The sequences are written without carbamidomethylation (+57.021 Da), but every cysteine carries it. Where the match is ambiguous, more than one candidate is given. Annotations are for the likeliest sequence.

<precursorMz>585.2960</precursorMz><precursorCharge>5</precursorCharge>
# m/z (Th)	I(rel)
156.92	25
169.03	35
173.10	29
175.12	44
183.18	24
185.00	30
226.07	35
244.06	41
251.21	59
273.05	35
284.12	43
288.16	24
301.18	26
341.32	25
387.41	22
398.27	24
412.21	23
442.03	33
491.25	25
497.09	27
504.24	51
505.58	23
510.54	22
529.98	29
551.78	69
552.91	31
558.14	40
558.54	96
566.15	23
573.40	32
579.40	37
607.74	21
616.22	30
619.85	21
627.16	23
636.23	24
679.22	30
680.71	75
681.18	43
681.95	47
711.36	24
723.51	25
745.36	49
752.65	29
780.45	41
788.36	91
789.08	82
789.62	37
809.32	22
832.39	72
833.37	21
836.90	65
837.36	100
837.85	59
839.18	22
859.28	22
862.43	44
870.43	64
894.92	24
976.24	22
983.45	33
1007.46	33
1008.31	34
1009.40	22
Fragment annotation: 175.12: y1 +R, 288.16: y2 +L, 579.40: y5 +GFS, 636.23: y6 +G, 832.39: y8 +PV, 680.71: y12^2+, 745.36: y13^2+ +K, 497.09: y13^3+, 788.36: y14^2+ +S, 836.90: y15^2+ +P, 558.54: y15^3+, 894.92: y16^2+ +D, 976.24: y17^2+ +Y, 244.06: b2 +KD, 341.32: b3 +P, 412.21: b4 +A, 809.32: b7 +FLH, 833.37: y8 iso1
Best candidate: KDPAFLHYYDPSKEENRPVGGFSLR
Match confidence: 99%
PTMs: none
Precursor error: -0.8 ppm
Measured neutral mass: 2921.444 Da

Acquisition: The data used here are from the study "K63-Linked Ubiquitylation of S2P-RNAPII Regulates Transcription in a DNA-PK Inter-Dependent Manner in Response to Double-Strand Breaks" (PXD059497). Source species: Homo sapiens. The sample: strain: U2OS; material: cell lysate immunoprecipitate; treatment: untreated control; antibody: control IgG; extract: immunoprecipitation, on-bead digestion. Peptides were produced with trypsin as the protease. Instrument: Orbitrap Fusion Lumos; fragmentation: HCD. Fragments were measured at unit resolution, so match them within 0.5 m/z.